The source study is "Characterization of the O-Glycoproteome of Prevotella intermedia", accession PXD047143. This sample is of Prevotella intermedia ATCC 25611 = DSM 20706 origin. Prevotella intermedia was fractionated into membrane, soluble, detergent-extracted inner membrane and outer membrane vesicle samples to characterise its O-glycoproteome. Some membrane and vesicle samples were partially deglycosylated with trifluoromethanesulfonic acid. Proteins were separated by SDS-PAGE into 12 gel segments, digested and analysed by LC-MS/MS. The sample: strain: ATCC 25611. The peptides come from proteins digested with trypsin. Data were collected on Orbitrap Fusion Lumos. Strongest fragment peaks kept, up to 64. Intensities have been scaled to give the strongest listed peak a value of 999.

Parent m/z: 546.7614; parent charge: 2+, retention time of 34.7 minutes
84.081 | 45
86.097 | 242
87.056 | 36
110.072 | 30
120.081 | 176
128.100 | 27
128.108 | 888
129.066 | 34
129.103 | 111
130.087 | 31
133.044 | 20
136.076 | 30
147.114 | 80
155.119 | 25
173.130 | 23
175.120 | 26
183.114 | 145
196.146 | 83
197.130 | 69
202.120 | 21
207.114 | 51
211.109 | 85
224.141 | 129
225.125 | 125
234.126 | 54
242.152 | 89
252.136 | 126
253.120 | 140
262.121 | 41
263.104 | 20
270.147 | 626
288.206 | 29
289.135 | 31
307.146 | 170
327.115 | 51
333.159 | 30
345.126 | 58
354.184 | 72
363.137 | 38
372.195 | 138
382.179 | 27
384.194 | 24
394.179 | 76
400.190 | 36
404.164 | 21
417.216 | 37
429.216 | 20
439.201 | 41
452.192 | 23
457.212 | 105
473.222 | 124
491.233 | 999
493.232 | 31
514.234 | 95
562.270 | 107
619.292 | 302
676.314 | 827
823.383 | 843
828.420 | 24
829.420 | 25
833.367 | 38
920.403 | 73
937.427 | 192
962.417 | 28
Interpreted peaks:
84.081,K-17 immonium
86.097,L/I immonium
87.056,N immonium
120.081,F immonium
128.108,a(1)
129.066,int(GA)
129.103,y(1)-18
130.087,y(1)-17
133.044,C(cam) immonium
147.114,y(1)
234.126,int(NF-28)
242.152,a(2)
252.136,b(2)-18
253.120,b(2)-17
262.121,int(NF)
270.147,b(2)
289.135,y(2)-18
307.146,y(2)
327.115,int(PSC(cam)-18)
333.159,int(FGGA)
345.126,int(PSC(cam))
394.179,y(3)
400.190,b(3)-17
417.216,b(3)
457.212,b(4)-17
473.222,y(4)-18
491.233,y(4)
514.234,b(5)-17
562.270,y(5)
619.292,y(6)
676.314,y(7)
823.383,y(8)
920.403,y(9)-17
937.427,y(9)
Candidate peptides:
1. (ac)-INFGGAPSC(cam)K (50%)
2. anything else (50%)
Observed mass: 1091.508 Da